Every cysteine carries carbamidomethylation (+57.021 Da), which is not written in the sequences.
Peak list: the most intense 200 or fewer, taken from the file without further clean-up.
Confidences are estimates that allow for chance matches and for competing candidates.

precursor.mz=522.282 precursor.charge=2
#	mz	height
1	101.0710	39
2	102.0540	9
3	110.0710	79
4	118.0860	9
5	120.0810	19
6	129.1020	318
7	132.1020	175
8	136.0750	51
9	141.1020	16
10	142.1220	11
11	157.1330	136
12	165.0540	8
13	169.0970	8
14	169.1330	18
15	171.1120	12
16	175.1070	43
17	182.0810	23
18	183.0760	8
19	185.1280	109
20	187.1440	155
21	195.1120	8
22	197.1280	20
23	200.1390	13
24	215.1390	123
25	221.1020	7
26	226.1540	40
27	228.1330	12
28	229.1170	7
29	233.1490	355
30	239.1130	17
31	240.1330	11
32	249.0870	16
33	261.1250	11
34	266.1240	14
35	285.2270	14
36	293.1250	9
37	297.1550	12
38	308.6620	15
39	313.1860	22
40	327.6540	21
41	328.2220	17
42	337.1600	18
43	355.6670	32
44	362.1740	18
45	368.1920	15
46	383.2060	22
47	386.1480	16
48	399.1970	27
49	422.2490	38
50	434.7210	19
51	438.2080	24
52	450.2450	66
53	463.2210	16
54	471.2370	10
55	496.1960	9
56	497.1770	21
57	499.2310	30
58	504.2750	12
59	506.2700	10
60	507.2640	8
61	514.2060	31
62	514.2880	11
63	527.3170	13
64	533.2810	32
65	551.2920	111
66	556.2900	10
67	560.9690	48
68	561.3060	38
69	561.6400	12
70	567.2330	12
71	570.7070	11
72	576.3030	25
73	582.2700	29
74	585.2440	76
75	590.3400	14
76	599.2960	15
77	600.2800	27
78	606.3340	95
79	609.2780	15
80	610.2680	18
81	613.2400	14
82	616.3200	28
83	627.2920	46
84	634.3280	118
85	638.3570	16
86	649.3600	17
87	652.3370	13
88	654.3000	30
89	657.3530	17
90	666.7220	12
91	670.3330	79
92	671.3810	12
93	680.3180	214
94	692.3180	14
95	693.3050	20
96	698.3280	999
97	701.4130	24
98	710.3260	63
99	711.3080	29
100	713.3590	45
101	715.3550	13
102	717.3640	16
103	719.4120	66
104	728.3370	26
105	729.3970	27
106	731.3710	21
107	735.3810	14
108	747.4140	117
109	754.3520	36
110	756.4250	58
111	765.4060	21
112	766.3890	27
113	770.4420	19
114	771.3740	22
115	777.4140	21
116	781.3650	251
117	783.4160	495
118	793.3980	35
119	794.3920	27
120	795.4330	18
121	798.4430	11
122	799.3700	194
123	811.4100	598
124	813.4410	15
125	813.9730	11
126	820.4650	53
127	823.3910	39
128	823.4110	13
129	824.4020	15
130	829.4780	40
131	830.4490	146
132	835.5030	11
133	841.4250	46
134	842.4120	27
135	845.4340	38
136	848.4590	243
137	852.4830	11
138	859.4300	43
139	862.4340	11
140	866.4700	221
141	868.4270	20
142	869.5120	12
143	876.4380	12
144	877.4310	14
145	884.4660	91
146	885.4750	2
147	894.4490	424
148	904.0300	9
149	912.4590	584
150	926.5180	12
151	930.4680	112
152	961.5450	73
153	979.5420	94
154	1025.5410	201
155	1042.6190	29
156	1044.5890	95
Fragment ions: 132.1020: y1, 233.1490: y2, 731.3710: y6, 859.4300: y7, 930.4680: y8, 185.1280: b2, 313.1860: b3, 450.2450: b4, 551.2920: b5, 698.3280: b6, 811.4100: b7, 912.4590: b8, 215.1390: y2-H2O, 328.2220: y3-H2O, 576.3030: y5-H2O, 713.3590: y6-H2O, 795.4330: y7-CH4SO, 841.4250: y7-H2O, 842.4120: y7-NH3, 866.4700: y8-CH4SO, 533.2810: b5-H2O, 634.3280: b6-CH4SO, 680.3180: b6-H2O, 747.4140: b7-CH4SO, 793.3980: b7-H2O, 848.4590: b8-CH4SO, 894.4490: b8-H2O, 157.1330: a2, 422.2490: a4, 670.3330: a6, 783.4160: a7, 884.4660: a8, 221.1020: HT-H2O internal, 239.1130: HT internal, 261.1250: M[Oxidation]L internal, 266.1240: QH internal, 337.1600: AQH internal, 362.1740: TM[Oxidation]L internal, 386.1480: HTM[Oxidation] internal, 438.2080: AQHT internal, 463.2210: TM[Oxidation]LT internal, 499.2310: HTM[Oxidation]L internal, 514.2060: QHTM[Oxidation] internal, 101.0710: imm Q, 110.0710: imm H, 885.4750: a8 M+1
Candidates:
1) LAQHTM[Oxidation]LTL 0.99
Mods: oxidation on M6; Molecular formula: C45H78N12O14S; Matched intensity: 62%; Protein match: V-type proton ATPase 116 kDa subunit a 3 (TCIRG1, Q13488); Neutral mass: 1042.549 Da; Residues the ladder does not order: none

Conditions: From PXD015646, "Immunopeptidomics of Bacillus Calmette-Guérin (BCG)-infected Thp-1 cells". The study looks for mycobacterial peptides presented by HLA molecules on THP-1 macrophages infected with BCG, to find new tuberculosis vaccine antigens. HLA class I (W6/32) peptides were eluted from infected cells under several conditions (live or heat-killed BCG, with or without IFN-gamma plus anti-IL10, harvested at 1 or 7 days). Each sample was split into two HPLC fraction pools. The sample: organism: Homo sapiens infected with Mycobacterium bovis BCG; strain: THP-1; material: macrophage-like cells (PMA-differentiated); treatment: infection with BCG-GFP; extract: HLA class I-bound peptides (W6/32 immunoprecipitation); fraction: pooled even HPLC fractions. A protease was not used on the sample before the peptides were measured. Which instrument? Orbitrap Fusion Lumos.